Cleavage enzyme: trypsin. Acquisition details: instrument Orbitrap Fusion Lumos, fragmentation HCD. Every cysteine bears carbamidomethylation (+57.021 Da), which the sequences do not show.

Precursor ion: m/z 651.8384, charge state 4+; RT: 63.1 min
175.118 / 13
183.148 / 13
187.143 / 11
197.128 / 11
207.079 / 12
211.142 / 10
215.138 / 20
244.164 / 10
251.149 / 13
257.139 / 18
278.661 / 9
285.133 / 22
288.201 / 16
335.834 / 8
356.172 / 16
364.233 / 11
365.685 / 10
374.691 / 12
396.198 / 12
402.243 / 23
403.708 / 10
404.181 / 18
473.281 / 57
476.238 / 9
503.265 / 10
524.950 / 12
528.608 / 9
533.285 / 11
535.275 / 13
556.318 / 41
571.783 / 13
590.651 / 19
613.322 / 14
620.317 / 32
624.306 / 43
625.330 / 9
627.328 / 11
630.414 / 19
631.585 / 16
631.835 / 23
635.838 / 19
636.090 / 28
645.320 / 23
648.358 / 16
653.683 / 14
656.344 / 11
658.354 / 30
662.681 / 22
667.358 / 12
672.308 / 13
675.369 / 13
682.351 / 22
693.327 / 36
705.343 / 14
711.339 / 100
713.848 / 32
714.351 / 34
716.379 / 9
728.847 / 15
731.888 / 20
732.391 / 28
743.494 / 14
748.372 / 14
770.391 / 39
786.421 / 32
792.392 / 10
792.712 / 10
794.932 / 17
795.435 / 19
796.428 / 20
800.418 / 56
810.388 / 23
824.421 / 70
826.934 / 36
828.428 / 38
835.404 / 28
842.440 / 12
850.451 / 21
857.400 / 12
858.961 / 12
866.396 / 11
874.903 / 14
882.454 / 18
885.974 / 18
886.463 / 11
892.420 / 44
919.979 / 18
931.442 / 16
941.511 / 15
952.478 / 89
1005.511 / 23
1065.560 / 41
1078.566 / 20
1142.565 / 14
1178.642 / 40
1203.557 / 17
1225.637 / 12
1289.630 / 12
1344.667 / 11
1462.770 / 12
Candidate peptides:
* (pyro)-EAGRLDSLQLLHFHLGSQM(ox)ANIR (0.65)
Precursor neutral mass: 2603.324 Da
Peak assignments: y1 +R = 175.12, y2 +I = 288.20, y3 +N = 402.24, y4 +A = 473.28, y5 +M(ox) = 620.32, y6 +Q = 748.37, y6++ = 374.69, y7 +S = 835.40, y8 +G = 892.42, y9 +L = 1005.51, y10 +H = 1142.57, y10++ = 571.78, y11 +F = 1289.63, y11++ = 645.32, y12++ +H = 713.85, y12+++ = 476.24, y13++ +L = 770.39, y14++ +L = 826.93, b4 = 396.20, b6 +LD = 624.31, b7 +S = 711.34, b7++ = 356.17, b8 +L = 824.42, b9 +Q = 952.48, b10 +L = 1065.56, b10++ = 533.29, b11 +L = 1178.64, b12++ +H = 658.35, b13 +F = 1462.77, b13++ = 731.89, b14++ +H = 800.42, b16+++ +LG = 590.65, y5-CH4SO = 556.32, y8-CH4SO = 828.43, y9-CH4SO = 941.51, y10-CH4SO = 1078.57, y11-CH4SO = 1225.64, y11-CH4SO++ = 613.32, y14-CH4SO++ = 794.93, y15-NH3++ = 882.45, b7-H2O = 693.33, b8-H2O++ = 403.71, b17-H2O++ = 919.98, a8 = 796.43, prec-CH4SO++++ = 635.84, internal LH = 251.15, internal HF-CO = 257.14, internal HF = 285.13, internal LLH = 364.23, internal LHFH = 535.28, prec-CH4SO++++ M+1 = 636.09, y12++ M+1 = 714.35, b13++ M+1 = 732.39, y14-CH4SO++ M+1 = 795.44